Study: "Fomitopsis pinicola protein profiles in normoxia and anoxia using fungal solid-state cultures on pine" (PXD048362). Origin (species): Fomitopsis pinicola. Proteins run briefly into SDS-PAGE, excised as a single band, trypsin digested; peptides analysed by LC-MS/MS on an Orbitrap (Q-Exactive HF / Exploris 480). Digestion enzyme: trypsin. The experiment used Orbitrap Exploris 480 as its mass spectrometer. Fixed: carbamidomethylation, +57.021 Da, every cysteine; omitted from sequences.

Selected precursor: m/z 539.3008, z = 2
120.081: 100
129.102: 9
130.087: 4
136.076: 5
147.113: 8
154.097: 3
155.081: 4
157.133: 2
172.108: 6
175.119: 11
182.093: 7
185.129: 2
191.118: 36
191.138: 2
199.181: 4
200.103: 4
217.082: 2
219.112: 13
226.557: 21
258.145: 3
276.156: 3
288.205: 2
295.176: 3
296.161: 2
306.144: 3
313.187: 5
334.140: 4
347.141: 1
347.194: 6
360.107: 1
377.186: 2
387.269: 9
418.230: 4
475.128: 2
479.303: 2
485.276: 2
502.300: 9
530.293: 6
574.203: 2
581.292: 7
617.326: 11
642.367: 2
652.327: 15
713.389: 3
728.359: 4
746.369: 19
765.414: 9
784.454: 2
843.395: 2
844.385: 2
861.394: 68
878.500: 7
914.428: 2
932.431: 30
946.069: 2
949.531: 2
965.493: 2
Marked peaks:
y1 147.11
y2 276.16
y3 347.19
y4 418.23
y5 581.29
y6 652.33
y7 765.41
y8 878.50
y9 949.53
b2 200.10
b3 313.19
y1-H2O 129.10
y1-NH3 130.09
y2-H2O 258.15
b2-H2O 182.09
b3-H2O 295.18
b3-NH3 296.16
b6-H2O 642.37
a2 172.11
prec-H2O^2 530.29
AYA internal 306.14
imm Y 136.08
Ranked matches:
- QALLAYAAEK: very high
Formula: C49H80N12O15
Precursor mass error: +0.4 ppm
Backbone bonds with an ion: 9 of 9
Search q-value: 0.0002
Order not fixed by the main ion series: none
Apparently also in the isolation window: FADEDDVLR/2 at m/z 540.25, with y1 175.12, b2 219.11, y2 288.21, b3 334.14, y3 387.27, y4 502.30, y5 617.33, y6 746.37, y7 861.39, y8 932.43